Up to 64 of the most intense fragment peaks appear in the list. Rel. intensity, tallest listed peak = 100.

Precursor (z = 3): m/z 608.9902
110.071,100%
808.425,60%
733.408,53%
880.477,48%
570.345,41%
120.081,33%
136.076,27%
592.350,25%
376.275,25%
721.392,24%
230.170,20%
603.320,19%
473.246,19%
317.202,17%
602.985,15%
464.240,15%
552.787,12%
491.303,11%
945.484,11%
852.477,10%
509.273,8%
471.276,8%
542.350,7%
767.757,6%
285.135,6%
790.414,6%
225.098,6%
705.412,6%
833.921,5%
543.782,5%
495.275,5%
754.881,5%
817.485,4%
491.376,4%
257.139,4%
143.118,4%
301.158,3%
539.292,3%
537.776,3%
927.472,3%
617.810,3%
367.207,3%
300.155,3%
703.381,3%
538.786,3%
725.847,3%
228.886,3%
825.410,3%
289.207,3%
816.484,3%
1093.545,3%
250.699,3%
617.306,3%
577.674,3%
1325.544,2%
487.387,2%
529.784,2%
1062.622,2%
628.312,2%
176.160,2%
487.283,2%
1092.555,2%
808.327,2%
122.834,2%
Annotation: y1 (376.275), y2 (491.303), y3 (592.350), y4 (721.392), y5 (808.425), y6 (945.484), y6²⁺ (473.246), y7 (1092.555), y8²⁺ (628.312), y11²⁺ (754.881), b1 (317.202), b3 (471.276), b4 (570.345), b5 (733.408), b6 (880.477), b7²⁺ (509.273), b8²⁺ (552.787), b9²⁺ (617.306), y4-H2O (703.381), y5-H2O (790.414), y6-H2O (927.472), y6-H2O²⁺ (464.240), y7-H2O²⁺ (537.776), b8-H2O²⁺ (543.782), a1 (289.207), a4 (542.350), a5 (705.412), a6 (852.477), prec-H2O³⁺ (602.985), prec-NH3³⁺ (603.320), internal HS (225.098), internal FH-CO (257.139), internal FH (285.135), immonium H (110.071), immonium F (120.081), immonium Y (136.076), cleaved tag (230.170), b9²⁺ isotope (617.810)
Match: [+229.1629]-SPGVYFHSETDK[+229.1629]
Estimated confidence: 0.99
Mods: a TMT 6/10/11-plex tag on the N-terminus and a TMT 6/10/11-plex tag on K12
Molecular formula: C77[13C]8H127N17[15N]2O25
Mass error: +1.5 ppm
Share of listed intensity explained: 89%
Bond coverage: 10 of 11
Order taken from the database: P2-G3

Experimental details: Organism of origin: Lacticaseibacillus rhamnosus. Recorded for this sample: strain: BS-Pro-8 (KCTC 15876BP); material: bacterial vesicles (extracellular vesicles and cell-derived vesicles, pooled); method: TMT 6-plex, nano-LC C18, Orbitrap Exploris 480; tmt channels: extracellular vesicles and cell-derived vesicles. The peptides result from digestion with trypsin. Ion dissociation was performed by HCD.